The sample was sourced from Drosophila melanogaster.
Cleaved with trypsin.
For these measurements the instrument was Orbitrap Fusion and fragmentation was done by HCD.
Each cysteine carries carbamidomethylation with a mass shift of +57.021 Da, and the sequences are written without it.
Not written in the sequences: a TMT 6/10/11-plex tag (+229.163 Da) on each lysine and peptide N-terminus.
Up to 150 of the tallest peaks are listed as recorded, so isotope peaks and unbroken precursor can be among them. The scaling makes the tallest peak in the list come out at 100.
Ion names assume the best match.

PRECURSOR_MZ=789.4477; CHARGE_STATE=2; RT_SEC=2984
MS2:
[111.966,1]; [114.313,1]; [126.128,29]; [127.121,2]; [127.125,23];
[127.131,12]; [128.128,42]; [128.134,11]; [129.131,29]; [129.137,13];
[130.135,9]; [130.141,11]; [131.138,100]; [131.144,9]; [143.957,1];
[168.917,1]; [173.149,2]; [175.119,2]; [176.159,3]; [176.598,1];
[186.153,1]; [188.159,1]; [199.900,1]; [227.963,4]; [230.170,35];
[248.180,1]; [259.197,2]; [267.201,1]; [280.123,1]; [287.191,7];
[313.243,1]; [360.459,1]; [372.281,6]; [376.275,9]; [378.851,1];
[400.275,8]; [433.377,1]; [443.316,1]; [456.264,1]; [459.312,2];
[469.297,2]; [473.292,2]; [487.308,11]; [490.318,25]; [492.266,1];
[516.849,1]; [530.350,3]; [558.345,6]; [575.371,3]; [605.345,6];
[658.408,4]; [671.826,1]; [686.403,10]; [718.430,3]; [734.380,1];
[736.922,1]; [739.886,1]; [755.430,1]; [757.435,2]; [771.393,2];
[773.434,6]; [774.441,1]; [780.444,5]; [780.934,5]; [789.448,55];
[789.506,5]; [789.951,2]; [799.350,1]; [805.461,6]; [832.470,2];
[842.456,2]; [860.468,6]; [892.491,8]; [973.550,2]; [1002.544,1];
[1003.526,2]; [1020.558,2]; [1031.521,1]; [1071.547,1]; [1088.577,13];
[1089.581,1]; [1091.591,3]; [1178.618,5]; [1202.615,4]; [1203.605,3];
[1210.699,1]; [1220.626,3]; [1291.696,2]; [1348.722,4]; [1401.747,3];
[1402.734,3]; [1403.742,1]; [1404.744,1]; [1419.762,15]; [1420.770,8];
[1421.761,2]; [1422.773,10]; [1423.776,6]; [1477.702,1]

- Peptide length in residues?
  11 residues in total.

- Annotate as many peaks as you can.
  reporter (126.128) | reporter (127.121) | reporter (127.125) | reporter (127.131) | reporter (128.128) | reporter (128.134) | reporter (129.131) | reporter (129.137) | reporter (130.135) | reporter (130.141) | reporter (131.138) | reporter (131.144) | cleaved tag (230.170) | a1 (259.197) | b1 (287.191) | a2 (372.281) | y1 (376.275) | b2 (400.275) | a3 (459.312) | b3-18 (469.297) | y2-17 (473.292) | b3 (487.308) | y2 (490.318) | a4 (530.350) | b4 (558.345) | y3 (605.345) | a5 (658.408) | b5 (686.403) | y4 (718.430) | b6-18 (755.430) | b6 (773.434) | b6 13C (774.441) | parent-18^2 (780.444) | parent-17^2 (780.934) | parent^2 (789.448) | parent^2 13C (789.951) | y5 (805.461) | a7 (832.470) | b7-18 (842.456) | b7 (860.468) | y6 (892.491) | b8 (973.550) | y7-18 (1002.544) | y7-17 (1003.526) | y7 (1020.558) | b9-17 (1071.547) | b9 (1088.577) | b9 13C (1089.581) | y8 (1091.591) | y9 (1178.618) | b10 (1202.615) | y10 (1291.696)

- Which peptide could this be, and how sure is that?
  - GLSAQSSLDNK (0.99)

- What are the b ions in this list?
  b1, b2, b3, b4, b5, b6, b7, b8, b9 and b10.

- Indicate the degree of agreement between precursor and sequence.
  Taking 789.4486 as the calculated m/z, the error equals -1.1 ppm.

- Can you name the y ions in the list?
  y1, y2, y3, y4, y5, y6, y7, y8, y9 and y10.